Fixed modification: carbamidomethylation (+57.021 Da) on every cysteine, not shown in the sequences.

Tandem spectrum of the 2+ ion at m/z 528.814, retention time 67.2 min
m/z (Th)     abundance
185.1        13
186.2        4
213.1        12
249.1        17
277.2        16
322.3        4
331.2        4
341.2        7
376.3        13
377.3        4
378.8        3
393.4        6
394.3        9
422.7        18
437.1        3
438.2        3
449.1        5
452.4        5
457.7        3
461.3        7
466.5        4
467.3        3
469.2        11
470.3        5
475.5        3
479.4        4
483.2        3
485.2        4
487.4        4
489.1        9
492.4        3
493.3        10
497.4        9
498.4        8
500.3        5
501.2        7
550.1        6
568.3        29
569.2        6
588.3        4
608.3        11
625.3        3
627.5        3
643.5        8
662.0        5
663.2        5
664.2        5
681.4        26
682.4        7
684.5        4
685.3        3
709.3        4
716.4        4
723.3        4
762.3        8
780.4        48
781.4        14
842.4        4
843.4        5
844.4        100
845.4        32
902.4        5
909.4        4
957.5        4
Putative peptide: VLYLVQGEK[Label:13C(6)15N(2)] [0.99]
PTMs: a heavy SILAC label on K9
Elemental formula: C43[13C]6H81N9[15N]2O14
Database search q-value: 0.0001
Organism: Homo sapiens
Observed mass: 1055.613 Da
Residues the ladder does not order: G7-E8
Matched peaks:
  185.1 a2
  213.1 b2
  376.3 b3
  377.3 b3 13C
  422.7 y7++
  461.3 a4
  469.2 y4
  568.3 y5
  569.2 y5 13C
  588.3 b5
  681.4 y6
  682.4 y6 13C
  716.4 b6
  844.4 y7
  845.4 y7 13C
  902.4 b8
  957.5 y8

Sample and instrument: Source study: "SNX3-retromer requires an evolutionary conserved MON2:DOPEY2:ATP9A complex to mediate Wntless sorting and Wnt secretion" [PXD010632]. The biological source of the sample is Homo sapiens. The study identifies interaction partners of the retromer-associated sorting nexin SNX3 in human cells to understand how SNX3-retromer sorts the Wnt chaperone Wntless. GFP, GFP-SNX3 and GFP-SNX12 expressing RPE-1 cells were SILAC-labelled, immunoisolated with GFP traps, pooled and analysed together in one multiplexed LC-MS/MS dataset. SILAC-labelled (light/medium/heavy) RPE-1 cells lysed in NP40 buffer; GFP nanotrap immunoisolation; pooled beads eluted in LDS buffer; SDS-PAGE separation; LC-MS/MS on LTQ Orbitrap Velos. The proteins had been digested by trypsin. MS/MS on LTQ Orbitrap Velos, fragmentation by CID. Fragment tolerance: 0.5 m/z.